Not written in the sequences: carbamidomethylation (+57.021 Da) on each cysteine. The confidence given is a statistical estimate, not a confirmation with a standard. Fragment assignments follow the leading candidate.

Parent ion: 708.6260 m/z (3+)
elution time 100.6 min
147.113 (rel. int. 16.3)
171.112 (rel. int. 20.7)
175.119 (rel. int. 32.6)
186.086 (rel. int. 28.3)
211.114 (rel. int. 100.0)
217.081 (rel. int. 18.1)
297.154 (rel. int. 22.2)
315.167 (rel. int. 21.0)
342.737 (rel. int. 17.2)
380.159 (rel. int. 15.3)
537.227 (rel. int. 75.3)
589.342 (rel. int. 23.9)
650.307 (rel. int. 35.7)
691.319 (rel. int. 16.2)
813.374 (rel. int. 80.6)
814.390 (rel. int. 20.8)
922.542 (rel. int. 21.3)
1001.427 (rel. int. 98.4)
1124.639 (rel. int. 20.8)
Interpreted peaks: 175.119: y1 +R | 537.227: y4 +CMA | 650.307: y5 +L | 813.374: y6 +Y | 1001.427: y8 +GM | 186.086: b2 +AN | 217.081: internal SE
Putative peptide: ANFEGECSEVGMYLCMAR
Reliability: 90%
PTMs: only the fixed ones; Matched intensity: 54%; Precursor neutral mass: 2122.856 Da

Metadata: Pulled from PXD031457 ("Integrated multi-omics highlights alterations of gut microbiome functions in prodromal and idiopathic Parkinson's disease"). Recorded for this sample: organism: human gut metagenome; material: feces. Proteins were cut into peptides with trypsin. Instrument = Q Exactive HF.